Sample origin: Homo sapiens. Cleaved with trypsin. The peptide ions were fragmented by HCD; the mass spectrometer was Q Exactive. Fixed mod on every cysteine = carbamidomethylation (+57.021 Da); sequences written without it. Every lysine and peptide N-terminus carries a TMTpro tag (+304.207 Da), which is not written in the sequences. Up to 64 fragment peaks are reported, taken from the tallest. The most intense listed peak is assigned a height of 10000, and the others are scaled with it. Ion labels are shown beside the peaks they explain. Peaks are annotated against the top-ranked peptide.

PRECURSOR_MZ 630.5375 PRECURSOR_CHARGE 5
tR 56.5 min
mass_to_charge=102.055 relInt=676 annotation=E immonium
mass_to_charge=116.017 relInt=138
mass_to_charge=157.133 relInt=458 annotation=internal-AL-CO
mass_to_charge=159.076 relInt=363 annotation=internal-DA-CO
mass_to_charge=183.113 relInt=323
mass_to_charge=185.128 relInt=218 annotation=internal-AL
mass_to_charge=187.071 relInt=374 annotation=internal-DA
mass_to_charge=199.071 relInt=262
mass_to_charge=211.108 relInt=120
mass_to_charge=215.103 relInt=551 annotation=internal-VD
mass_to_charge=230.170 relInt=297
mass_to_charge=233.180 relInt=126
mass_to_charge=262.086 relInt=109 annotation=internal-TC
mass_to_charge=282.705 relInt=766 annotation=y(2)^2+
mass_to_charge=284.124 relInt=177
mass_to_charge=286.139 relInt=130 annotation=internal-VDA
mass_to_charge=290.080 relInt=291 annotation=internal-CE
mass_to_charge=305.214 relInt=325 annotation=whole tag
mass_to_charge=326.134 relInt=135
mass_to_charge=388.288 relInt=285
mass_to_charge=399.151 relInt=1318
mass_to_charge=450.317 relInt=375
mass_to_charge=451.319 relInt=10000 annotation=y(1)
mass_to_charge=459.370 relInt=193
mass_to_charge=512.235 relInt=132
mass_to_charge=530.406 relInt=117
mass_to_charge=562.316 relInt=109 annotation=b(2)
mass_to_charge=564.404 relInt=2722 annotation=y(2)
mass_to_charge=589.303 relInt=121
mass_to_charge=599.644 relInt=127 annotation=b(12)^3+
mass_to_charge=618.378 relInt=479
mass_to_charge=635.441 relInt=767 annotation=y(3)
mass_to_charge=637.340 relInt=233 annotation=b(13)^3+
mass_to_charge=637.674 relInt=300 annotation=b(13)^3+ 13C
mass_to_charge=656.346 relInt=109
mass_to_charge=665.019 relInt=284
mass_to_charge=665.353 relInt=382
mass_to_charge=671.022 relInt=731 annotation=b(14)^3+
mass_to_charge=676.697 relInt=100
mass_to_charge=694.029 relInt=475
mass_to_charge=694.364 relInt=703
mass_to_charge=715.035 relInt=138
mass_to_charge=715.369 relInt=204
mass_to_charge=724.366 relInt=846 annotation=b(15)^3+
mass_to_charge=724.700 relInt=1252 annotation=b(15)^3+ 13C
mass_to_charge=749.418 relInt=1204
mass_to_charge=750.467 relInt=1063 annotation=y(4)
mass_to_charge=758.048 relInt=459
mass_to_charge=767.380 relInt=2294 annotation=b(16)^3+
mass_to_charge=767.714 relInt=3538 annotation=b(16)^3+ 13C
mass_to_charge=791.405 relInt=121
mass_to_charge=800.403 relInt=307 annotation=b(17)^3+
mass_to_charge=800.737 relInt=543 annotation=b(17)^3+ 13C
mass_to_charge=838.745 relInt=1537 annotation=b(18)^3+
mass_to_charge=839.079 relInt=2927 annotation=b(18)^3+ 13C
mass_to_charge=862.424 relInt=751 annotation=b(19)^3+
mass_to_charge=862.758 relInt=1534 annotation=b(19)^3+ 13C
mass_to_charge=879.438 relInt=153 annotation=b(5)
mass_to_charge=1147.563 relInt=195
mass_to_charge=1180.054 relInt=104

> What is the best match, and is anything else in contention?
- QESTEYRRQVQSLTCEVDALK, probability 99%

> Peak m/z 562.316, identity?
The peak at m/z 562.316 belongs to b(2), i.e. the first 2 residues (QE), charge 1+.